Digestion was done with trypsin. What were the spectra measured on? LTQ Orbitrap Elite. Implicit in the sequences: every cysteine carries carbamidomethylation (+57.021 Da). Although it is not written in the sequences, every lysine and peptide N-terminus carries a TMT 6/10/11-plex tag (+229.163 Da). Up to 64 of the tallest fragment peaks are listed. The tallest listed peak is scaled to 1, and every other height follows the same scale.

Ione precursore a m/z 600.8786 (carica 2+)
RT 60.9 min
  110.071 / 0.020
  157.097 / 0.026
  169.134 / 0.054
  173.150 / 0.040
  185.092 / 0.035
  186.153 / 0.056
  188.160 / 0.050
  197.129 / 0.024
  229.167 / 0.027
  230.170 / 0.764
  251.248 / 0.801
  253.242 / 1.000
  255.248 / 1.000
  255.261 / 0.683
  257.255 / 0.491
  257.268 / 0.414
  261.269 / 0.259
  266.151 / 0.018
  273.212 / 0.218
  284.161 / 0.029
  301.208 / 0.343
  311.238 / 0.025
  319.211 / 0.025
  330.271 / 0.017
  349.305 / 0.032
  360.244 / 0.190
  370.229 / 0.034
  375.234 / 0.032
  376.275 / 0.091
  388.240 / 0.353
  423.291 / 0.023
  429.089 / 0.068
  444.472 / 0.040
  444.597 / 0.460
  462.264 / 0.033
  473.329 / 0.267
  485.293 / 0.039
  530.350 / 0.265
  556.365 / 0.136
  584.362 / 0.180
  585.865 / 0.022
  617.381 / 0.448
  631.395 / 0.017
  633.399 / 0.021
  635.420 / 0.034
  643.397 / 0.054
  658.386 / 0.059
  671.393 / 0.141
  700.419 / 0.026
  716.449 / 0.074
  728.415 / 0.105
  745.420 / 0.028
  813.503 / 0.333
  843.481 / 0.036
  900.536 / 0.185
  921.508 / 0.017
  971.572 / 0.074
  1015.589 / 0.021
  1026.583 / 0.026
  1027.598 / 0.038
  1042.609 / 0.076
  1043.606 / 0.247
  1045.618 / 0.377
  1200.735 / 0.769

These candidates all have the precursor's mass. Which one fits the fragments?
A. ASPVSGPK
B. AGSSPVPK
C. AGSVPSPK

The peptide is ASPVSGPK (A). The b and y ions that match come to 13 for A, 5 for B and 5 for C.

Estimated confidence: good, 90%
Interpreted peaks:
tag ion 230.170
internal SPV-H2O 266.151
a1 273.212
internal SPV 284.161
b1 301.208
a2 360.244
b2-H2O 370.229
y1 376.275
b2 388.240
y2 473.329
b3 485.293
y3 530.350
a4 556.365
b4 584.362
y4 617.381
a5 643.397
b5 671.393
a6 700.419
y5 716.449
b6 728.415
y6 813.503
y7 900.536
parent 1200.735